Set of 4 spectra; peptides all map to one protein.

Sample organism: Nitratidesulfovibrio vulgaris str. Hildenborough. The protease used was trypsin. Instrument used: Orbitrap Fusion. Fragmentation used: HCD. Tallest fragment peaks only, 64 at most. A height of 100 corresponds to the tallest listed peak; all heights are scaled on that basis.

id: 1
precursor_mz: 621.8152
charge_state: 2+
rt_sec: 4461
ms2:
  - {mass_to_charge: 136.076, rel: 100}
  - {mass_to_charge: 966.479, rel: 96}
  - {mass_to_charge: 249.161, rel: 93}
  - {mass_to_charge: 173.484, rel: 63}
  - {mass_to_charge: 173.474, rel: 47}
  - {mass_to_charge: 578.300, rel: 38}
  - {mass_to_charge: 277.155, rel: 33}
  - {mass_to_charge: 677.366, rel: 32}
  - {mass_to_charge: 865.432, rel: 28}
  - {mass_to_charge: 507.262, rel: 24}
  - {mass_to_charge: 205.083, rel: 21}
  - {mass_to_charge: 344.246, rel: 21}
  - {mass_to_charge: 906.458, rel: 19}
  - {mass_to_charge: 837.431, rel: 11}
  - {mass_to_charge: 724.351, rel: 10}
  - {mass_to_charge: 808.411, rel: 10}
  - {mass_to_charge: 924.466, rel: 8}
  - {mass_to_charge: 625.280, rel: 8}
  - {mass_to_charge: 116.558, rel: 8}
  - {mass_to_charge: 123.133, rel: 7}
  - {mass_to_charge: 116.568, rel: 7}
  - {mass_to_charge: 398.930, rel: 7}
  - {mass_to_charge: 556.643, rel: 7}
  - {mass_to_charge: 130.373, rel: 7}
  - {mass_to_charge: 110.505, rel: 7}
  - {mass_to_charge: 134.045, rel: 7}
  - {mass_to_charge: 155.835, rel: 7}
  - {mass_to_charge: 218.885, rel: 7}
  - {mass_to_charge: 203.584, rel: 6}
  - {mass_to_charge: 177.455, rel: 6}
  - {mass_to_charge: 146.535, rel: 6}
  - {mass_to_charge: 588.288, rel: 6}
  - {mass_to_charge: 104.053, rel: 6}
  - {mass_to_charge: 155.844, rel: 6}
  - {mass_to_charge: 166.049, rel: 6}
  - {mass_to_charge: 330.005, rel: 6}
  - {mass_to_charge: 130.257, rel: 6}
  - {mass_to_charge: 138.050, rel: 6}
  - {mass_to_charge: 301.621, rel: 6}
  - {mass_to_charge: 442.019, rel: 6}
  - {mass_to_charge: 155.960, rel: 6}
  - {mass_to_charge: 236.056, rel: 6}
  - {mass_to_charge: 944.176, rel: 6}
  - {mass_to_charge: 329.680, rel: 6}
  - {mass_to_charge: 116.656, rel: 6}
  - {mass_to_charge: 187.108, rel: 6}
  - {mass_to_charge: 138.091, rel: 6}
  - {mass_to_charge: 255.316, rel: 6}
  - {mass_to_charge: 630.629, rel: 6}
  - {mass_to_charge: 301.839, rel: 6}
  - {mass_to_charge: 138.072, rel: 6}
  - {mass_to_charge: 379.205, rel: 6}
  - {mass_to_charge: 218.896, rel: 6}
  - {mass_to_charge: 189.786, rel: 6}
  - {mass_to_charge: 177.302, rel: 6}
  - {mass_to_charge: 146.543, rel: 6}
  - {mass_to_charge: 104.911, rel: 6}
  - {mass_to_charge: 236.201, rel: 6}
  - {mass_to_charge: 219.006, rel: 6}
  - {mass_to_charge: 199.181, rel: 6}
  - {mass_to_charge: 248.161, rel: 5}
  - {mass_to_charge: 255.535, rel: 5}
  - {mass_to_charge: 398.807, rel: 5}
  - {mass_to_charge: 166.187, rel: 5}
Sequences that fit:
  YLTGMVAGAMTK, 0.99
Explained peaks:
248.16 → y2
379.21 → y3
507.26 → y5
578.30 → y6
677.37 → y7
808.41 → y8
865.43 → y9
966.48 → y10
277.16 → b2
249.16 → a2
104.05 → imm(M)
136.08 → imm(Y)

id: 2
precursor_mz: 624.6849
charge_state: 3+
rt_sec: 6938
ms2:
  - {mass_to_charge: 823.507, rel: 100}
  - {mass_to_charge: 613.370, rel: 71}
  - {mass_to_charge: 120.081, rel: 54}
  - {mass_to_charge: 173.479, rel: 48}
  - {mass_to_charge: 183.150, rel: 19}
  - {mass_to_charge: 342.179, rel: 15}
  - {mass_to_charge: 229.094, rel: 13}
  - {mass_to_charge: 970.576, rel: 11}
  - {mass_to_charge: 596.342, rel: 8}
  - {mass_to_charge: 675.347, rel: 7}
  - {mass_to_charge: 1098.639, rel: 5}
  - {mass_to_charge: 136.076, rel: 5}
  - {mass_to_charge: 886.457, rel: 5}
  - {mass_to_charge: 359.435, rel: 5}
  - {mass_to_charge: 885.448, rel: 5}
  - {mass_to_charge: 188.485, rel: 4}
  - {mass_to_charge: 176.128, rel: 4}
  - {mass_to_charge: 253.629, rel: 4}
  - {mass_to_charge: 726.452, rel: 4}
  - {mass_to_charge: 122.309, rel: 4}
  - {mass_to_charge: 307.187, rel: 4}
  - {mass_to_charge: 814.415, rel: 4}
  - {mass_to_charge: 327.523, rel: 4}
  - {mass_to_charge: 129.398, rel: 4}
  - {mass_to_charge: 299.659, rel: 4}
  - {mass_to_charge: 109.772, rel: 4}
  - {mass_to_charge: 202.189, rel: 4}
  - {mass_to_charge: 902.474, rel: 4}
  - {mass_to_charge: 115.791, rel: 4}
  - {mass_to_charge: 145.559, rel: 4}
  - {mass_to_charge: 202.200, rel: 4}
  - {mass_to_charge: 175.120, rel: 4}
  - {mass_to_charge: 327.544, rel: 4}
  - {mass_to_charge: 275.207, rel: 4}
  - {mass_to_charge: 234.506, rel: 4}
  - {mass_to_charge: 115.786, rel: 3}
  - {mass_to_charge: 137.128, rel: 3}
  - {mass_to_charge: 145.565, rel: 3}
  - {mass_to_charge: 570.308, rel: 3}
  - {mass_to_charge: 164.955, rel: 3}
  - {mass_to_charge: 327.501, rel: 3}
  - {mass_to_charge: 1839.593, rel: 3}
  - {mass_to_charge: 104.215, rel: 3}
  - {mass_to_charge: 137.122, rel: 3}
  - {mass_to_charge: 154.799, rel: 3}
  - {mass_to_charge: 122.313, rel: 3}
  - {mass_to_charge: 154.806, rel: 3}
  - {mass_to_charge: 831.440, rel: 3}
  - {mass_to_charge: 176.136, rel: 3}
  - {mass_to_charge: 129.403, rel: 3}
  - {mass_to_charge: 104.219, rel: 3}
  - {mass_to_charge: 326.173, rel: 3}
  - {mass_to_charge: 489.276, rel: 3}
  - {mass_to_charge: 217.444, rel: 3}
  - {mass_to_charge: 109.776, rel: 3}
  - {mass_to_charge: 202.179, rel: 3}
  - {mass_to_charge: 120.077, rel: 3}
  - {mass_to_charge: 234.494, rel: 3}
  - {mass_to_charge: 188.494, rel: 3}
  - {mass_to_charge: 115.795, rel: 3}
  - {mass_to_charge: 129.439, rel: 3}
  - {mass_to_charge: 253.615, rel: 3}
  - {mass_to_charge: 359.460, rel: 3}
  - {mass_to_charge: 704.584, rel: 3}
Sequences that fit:
  NNILGYVGAFPIPEVIR, 0.99
Explained peaks:
175.12 → y1
613.37 → y5
307.19 → y5++
726.45 → y6
823.51 → y7
970.58 → y8
1098.64 → y10
229.09 → b2
342.18 → b3
675.35 → b6
831.44 → b8
902.47 → b9
596.34 → y5-NH3
814.42 → b8-NH3
885.45 → b9-NH3
326.17 → internal-PEV
120.08 → imm(F)
136.08 → imm(Y)
886.46 → b9-NH3 isotope

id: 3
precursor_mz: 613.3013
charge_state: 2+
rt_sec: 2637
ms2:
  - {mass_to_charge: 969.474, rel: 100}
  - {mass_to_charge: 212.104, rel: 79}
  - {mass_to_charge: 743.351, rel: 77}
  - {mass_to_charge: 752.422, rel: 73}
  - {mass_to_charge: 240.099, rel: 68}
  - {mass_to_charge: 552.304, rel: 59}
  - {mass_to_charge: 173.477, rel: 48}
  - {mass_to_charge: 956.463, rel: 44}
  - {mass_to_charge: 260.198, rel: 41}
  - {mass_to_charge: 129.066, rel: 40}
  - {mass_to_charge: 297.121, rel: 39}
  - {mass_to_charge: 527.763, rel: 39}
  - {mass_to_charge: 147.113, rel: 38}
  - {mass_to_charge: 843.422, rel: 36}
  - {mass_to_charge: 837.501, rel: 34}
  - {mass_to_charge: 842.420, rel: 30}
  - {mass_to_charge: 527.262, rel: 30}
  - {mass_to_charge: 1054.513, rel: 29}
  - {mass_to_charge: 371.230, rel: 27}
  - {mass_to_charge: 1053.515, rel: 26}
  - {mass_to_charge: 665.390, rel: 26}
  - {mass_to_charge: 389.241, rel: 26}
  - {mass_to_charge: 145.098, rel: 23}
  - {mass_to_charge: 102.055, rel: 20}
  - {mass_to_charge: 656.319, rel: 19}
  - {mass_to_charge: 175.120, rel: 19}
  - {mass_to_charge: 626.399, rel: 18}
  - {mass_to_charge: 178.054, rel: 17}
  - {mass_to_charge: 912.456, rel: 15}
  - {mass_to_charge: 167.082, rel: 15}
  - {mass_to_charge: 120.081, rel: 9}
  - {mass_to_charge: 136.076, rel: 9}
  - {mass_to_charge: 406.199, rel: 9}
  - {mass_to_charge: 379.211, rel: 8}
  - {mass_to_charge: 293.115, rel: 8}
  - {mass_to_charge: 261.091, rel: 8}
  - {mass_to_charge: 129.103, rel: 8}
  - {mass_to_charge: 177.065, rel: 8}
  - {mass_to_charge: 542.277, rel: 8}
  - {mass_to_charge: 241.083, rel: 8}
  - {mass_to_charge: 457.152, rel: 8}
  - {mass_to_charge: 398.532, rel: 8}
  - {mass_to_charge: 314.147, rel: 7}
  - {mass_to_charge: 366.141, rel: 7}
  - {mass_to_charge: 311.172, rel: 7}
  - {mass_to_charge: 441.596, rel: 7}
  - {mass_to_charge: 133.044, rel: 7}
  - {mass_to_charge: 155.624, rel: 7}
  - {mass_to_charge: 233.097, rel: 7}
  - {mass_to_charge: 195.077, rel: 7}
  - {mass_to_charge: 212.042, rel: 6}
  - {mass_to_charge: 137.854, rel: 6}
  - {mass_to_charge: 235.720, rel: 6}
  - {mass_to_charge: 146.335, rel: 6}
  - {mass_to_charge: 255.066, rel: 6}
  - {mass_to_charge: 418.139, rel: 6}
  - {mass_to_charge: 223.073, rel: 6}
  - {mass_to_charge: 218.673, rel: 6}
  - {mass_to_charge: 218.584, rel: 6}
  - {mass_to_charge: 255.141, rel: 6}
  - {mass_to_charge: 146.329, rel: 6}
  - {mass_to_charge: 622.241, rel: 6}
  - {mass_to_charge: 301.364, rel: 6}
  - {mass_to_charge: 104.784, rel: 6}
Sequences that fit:
  TAPNVSNYFGR, 0.99
Explained peaks:
175.12 → y1
379.21 → y3
542.28 → y4
656.32 → y5
743.35 → y6
842.42 → y7
956.46 → y8
1053.52 → y9
527.26 → y9++
145.10 → a2
311.17 → internal-PNV
120.08 → imm(F)
136.08 → imm(Y)
1054.51 → y9 isotope
Apparently also in the isolation window: EQGC[Carbamidomethyl]SLYELK, charge 2, m/z 613.79; its peaks: y1 147.11, y2 260.20, y3 389.24, y4 552.30, y5 665.39, y6 752.42, y7 912.46, y8 969.47

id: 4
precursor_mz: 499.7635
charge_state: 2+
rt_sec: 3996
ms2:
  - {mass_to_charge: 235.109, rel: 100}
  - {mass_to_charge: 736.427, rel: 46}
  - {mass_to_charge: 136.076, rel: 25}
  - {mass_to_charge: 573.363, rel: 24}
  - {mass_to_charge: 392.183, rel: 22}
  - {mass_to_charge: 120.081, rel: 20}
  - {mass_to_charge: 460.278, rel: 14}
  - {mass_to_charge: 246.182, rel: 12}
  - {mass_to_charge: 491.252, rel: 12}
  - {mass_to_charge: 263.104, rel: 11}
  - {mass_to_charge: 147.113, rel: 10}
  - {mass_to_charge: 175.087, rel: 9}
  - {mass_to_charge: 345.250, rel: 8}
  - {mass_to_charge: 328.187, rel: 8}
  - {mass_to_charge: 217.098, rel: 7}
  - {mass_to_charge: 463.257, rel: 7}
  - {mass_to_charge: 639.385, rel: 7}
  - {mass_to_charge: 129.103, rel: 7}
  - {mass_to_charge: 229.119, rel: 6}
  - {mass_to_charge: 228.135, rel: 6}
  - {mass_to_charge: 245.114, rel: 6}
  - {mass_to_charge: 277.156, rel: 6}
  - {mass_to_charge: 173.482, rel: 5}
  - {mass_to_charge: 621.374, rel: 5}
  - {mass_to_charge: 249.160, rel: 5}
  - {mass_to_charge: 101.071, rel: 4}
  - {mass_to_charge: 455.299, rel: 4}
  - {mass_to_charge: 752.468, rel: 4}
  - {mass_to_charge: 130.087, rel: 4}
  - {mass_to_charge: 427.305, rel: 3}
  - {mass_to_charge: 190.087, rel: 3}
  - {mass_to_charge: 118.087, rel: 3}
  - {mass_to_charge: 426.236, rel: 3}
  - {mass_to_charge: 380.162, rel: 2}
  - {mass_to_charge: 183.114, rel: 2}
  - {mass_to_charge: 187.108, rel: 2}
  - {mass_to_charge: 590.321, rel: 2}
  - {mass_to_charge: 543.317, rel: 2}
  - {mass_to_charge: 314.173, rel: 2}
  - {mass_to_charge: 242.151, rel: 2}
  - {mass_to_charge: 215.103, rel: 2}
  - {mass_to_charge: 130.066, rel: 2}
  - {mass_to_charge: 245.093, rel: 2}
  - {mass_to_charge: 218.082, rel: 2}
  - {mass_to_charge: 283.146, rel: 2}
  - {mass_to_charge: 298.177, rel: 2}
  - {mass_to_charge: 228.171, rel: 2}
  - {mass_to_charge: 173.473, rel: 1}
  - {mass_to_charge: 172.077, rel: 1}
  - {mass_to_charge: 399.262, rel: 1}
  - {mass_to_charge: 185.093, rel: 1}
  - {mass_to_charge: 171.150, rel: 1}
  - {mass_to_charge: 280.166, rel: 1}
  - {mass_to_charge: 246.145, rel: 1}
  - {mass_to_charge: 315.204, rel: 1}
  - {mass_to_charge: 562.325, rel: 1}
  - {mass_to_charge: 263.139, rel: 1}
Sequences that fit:
  DFYLDVVK, 0.99
Explained peaks:
147.11 → y1
246.18 → y2
345.25 → y3
460.28 → y4
573.36 → y5
736.43 → y6
263.10 → b2
129.10 → y1-H2O
130.09 → y1-NH3
228.17 → y2-H2O
245.09 → b2-H2O
235.11 → a2
491.25 → parent-NH3++
187.11 → internal-DV-CO
215.10 → internal-DV
229.12 → internal-LD
249.16 → internal-YL-CO
277.16 → internal-YL
314.17 → internal-DVV
328.19 → internal-LDV
392.18 → internal-YLD
120.08 → imm(F)
136.08 → imm(Y)

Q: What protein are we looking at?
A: Membrane protein, Bmp family (DVU_1067, Q72D62).

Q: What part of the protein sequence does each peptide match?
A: TAPNVSNYFGR (147-157), YLTGMVAGAMTK (163-174), NNILGYVGAFPIPEVIR (175-191), DFYLDVVK (283-290).

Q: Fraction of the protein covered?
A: 48 of 382 residues covered (13%).